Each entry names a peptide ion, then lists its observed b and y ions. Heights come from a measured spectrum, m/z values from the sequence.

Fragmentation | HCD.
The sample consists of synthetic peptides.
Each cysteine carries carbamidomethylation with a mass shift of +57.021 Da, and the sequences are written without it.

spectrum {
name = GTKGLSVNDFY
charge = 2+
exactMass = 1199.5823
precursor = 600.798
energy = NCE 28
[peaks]
	159.076/61 (b2)
	182.081/1000 (y1)
	272.658/2 (b6^2+)
	287.171/36 (b3)
	322.192/8 (b7^2+)
	329.150/589 (y2)
	344.193/53 (b4)
	379.214/61 (b8^2+)
	436.727/480 (b9^2+)
	444.177/32 (y3)
	457.277/396 (b5)
	510.261/41 (b10^2+)
	544.309/126 (b6)
	558.219/44 (y4)
	643.377/209 (b7)
	657.288/10 (y5)
	744.320/21 (y6)
	757.420/95 (b8)
	872.447/800 (b9)
	914.425/6 (y8)
	1019.516/231 (b10)
	1042.520/32 (y9)
}

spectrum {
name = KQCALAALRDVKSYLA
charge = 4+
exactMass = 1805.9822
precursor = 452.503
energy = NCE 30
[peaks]
	203.139/91 (y2)
	209.099/45 (b3^2+)
	244.618/38 (b4^2+)
	257.161/32 (b2)
	301.160/15 (b5^2+)
	336.679/13 (b6^2+)
	366.202/12 (y3)
	417.191/253 (b3)
	476.267/16 (y8^2+)
	488.229/759 (b4)
	532.809/93 (y9^2+)
	535.624/40 (b14^3+)
	568.327/371 (y10^2+)
	573.319/21 (b15^3+)
	581.329/23 (y5)
	601.313/148 (b5)
	603.846/1000 (y11^2+)
	613.837/38 (b11^2+)
	660.388/127 (y12^2+)
	672.350/30 (b6)
	677.885/53 (b12^2+)
	680.398/15 (y6)
	721.401/21 (b13^2+)
}

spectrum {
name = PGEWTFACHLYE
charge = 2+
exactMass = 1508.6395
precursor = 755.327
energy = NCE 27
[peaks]
	148.060/63 (y1)
	155.081/265 (b2)
	284.124/805 (b3)
	311.124/494 (y2)
	424.208/89 (y3)
	470.203/398 (b4)
	470.205/398 (y7^2+)
	520.729/10 (y8^2+)
	543.727/974 (b9^2+)
	561.267/240 (y4)
	571.251/169 (b5)
	600.269/1000 (b10^2+)
	613.769/17 (y9^2+)
	681.800/602 (b11^2+)
	718.320/113 (b6)
	721.297/259 (y5)
	789.357/125 (b7)
	792.334/396 (y6)
	939.403/418 (y7)
	949.387/141 (b8)
	1040.451/491 (y8)
	1086.446/276 (b9)
	1199.530/242 (b10)
	1226.530/286 (y9)
	1355.573/97 (y10)
	1362.594/11 (b11)
	1412.594/198 (y11)
}

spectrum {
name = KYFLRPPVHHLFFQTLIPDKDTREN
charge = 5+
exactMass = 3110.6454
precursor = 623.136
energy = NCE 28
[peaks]
	133.061/539 (y1)
	292.166/30 (b2)
	381.691/139 (y6^2+)
	425.908/119 (b10^3+)
	463.603/207 (b11^3+)
	487.731/1000 (y8^2+)
	512.626/111 (b12^3+)
	519.252/272 (y4)
	544.273/113 (y9^2+)
	552.318/62 (b4)
	561.649/116 (b13^3+)
	569.830/265 (b9^2+)
	575.293/48 (y14^3+)
	600.815/65 (y10^2+)
	604.335/295 (b14^3+)
	634.279/162 (y5)
	638.018/301 (b15^3+)
	638.359/812 (b10^2+)
	651.338/206 (y11^2+)
	658.674/92 (y16^3+)
	675.712/65 (b16^3+)
	694.901/211 (b11^2+)
	715.368/230 (y12^2+)
	762.374/168 (y6)
	768.435/126 (b12^2+)
	788.902/289 (y13^2+)
	841.970/147 (b13^2+)
	862.436/326 (y14^2+)
	905.999/82 (b14^2+)
	956.523/105 (b15^2+)
	974.454/611 (y8)
}